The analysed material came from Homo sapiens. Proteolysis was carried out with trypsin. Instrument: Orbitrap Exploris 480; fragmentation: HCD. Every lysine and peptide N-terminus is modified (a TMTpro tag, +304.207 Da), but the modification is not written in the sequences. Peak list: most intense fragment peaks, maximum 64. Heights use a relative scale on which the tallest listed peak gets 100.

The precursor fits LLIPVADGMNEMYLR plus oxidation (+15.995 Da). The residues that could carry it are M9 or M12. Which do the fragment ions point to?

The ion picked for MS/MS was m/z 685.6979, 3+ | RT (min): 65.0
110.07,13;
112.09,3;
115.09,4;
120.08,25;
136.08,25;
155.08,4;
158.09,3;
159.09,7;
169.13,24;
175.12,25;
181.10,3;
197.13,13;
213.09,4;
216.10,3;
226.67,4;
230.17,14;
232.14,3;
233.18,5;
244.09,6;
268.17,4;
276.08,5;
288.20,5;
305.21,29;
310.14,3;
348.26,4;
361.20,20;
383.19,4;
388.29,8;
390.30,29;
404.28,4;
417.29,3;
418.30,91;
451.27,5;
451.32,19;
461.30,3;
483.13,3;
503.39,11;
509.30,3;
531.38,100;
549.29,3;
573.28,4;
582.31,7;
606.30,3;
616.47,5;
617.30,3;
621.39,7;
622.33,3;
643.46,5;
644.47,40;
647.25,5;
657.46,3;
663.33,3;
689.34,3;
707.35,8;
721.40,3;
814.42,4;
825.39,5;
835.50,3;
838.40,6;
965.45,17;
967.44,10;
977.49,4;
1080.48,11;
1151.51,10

Ion evidence (y4 at 582.31 and y6 at 825.39) fits M9, not M12. The site is M9, that is, LLIPVADGM[+15.9949]NEMYLR.

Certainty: 99%
What each peak is: immonium R-NH3 = 112.09, immonium Y = 136.08, y1-NH3 = 158.09, internal-PV-CO = 169.13, y1 = 175.12, internal-PV = 197.13, internal-NE-CO = 216.10, internal-NE = 244.09, internal-PVA = 268.17, y2 = 288.20, intact tag = 305.21, internal-PVAD = 383.19, a1 = 390.30, b1 = 418.30, y3 = 451.27, a2 = 503.39, b2 = 531.38, y4 = 582.31, a3 = 616.47, b3 = 644.47, y6 = 825.39, y8-CH4SO = 965.45, y9-CH4SO = 1080.48, y10-CH4SO = 1151.51